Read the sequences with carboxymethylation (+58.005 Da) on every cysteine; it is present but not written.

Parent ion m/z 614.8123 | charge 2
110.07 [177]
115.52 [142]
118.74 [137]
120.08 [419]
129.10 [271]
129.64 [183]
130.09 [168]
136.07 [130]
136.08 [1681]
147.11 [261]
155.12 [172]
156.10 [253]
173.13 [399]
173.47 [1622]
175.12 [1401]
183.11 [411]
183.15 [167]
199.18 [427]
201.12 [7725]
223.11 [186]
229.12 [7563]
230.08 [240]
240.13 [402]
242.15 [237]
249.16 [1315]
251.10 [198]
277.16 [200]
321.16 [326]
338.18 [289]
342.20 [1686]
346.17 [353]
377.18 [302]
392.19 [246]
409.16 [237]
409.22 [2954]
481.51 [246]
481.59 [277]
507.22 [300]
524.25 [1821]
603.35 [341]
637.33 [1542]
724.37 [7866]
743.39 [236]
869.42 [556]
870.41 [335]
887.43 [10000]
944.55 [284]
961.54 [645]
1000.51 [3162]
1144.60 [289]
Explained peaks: 175.12 is y1, 338.18 is y2, 409.22 is y3, 524.25 is y4, 637.33 is y5, 724.37 is y6, 887.43 is y7, 1000.51 is y8, 229.12 is b2, 342.20 is b3, 321.16 is y2-NH3, 392.19 is y3-NH3, 507.22 is y4-NH3, 869.42 is y7-H2O, 201.12 is a2, 223.11 is int YS-CO, 249.16 is int LY-CO, 251.10 is int YS, 277.16 is int LY, 136.08 is imm. Y
Proposed sequence: DLLYSIDAYR - confident, 99%
PTMs: none | Theoretical neutral mass: 1227.6136 Da | Precursor error: -2.9 ppm | Bonds covered: 8 of 9 | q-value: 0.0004 | Protein match: Anillin (ANLN, Q9NQW6) | Protein positions: 668-677 | Residues the ladder does not order: D1-L2

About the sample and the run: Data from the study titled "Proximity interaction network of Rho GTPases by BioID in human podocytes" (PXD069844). Sample: Homo sapiens. Conditions of this sample: material: immortalized podocytes, streptavidin pulldown. The protease used was trypsin. The instrument used was Orbitrap Fusion.